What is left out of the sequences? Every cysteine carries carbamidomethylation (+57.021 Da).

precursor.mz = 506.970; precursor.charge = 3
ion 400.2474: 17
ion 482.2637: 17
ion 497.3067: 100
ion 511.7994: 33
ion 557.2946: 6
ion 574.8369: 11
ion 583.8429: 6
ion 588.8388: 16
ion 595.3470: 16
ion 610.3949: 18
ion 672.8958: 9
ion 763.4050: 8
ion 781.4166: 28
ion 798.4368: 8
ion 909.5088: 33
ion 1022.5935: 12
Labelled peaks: 497.3067 [y5+], 610.3949 [y6+], 583.8429 [y11++], 482.2637 [b4+], 595.3470 [b5+], 781.4166 [b7+], 909.5088 [b8+], 1022.5935 [b9+], 511.7994 [b9++], 588.8388 [b11++], 574.8369 [y11-H2O++], 763.4050 [b7-H2O+]
Ranking:
* [-17.0265]-QLKELGEKIPGPVK 99%
Modified residues: cyclisation to pyroglutamate on the N-terminus
Intensity explained: 88%
Bond coverage: 7 of 13
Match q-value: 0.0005
Stretches of unproven order: Q1-K3, G6-E7, P10-G11, P12-K14

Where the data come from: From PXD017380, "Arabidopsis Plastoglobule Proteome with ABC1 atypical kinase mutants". Source organism: Arabidopsis thaliana. Conditions of this sample: strain: Col-0; time: 2.5 weeks growth; medium: soil, 16 hour photoperiod. Protease used: trypsin. Recorded on Q Exactive.